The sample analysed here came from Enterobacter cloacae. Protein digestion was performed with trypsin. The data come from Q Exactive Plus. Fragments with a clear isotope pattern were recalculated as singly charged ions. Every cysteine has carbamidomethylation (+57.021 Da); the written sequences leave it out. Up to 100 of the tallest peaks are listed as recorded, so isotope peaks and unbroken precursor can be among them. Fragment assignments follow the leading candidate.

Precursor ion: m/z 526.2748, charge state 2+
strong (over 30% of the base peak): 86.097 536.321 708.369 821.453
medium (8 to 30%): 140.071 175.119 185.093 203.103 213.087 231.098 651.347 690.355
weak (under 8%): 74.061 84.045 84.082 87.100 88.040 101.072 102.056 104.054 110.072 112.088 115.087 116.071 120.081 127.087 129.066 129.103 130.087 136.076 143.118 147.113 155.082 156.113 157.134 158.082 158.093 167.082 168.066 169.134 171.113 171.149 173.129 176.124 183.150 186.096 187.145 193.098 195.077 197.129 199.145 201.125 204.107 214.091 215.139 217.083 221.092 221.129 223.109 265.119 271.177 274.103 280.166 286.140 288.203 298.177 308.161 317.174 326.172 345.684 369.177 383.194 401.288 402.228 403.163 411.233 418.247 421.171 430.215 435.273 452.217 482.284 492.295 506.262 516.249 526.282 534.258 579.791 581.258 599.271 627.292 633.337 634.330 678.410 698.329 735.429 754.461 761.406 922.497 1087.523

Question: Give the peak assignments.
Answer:
mz,ion
175.119,y1
288.203,y2
435.273,y3
536.321,y4
651.347,y5
708.369,y6
821.453,y7
411.233,y7^2+
922.497,y8
231.098,b2
158.093,y1-NH3
271.177,y2-NH3
418.247,y3-NH3
633.337,y5-H2O
317.174,y5-H2O^2+
690.355,y6-H2O
345.684,y6-H2O^2+
402.228,y7-H2O^2+
213.087,b2-H2O
383.194,b4-H2O
599.271,b6-H2O
102.056,a1
203.103,a2
143.118,internal IG-CO
171.113,internal IG
187.145,internal TI-CO
197.129,internal TI-H2O
215.139,internal TI
217.083,internal DT
274.103,internal GDT
286.140,internal IGD
421.171,internal GDTF
74.061,immonium T
84.045,immonium E-H2O
86.097,immonium L/I
88.040,immonium D
112.088,immonium R-NH3
120.081,immonium F
87.100,immonium L/I M+1
176.124,y1 M+1
204.107,a2 M+1
214.091,b2-H2O M+1

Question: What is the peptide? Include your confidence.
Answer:
* ETIGDTFLR	firm, 99%

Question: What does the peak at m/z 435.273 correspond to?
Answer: m/z: 435.273 | Ion: y3 | Description: the last 3 residues (FLR), charge 1+